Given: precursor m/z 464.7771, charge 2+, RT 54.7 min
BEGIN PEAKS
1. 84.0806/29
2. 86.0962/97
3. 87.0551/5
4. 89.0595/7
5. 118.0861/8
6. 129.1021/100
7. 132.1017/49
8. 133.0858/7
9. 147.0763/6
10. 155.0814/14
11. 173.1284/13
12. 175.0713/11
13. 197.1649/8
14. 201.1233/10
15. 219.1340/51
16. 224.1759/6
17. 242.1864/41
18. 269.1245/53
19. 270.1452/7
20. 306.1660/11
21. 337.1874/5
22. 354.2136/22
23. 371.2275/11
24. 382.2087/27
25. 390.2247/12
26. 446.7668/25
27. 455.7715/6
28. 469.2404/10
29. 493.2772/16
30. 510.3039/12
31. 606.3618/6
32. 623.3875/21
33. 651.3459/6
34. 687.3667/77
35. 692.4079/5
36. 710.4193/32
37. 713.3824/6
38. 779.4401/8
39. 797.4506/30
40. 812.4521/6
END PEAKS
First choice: KLPGNISSL, probability 99%
PTMs: none | Calculated mass: 927.5389 Da | Precursor mass error: +0.8 ppm | Intensity explained: 74% | Bond coverage: 5 of 8 | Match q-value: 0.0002 | Species: Homo sapiens | Measured neutral mass: 927.540 Da | Order taken from the database: K1-L2, P3-N5
Marked peaks: 132.1017 -> y1 | 219.1340 -> y2 | 306.1660 -> y3 | 687.3667 -> y7 | 242.1864 -> b2 | 510.3039 -> b5 | 623.3875 -> b6 | 710.4193 -> b7 | 797.4506 -> b8 | 201.1233 -> y2-H2O | 224.1759 -> b2-H2O | 493.2772 -> b5-NH3 | 606.3618 -> b6-NH3 | 692.4079 -> b7-H2O | 779.4401 -> b8-H2O | 390.2247 -> b8-H2O 2+ | 455.7715 -> p-H2O 2+ | 147.0763 -> internal-SS-CO | 155.0814 -> internal-PG | 175.0713 -> internal-SS | 269.1245 -> internal-PGN | 382.2087 -> internal-LPGN | 469.2404 -> internal-PGNIS | 84.0806 -> Imm-K-NH3 | 86.0962 -> Imm-L/I | 87.0551 -> Imm-N

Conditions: The material is from Homo sapiens. The workflow contained no protease digestion step. Measured on Orbitrap Fusion (HCD).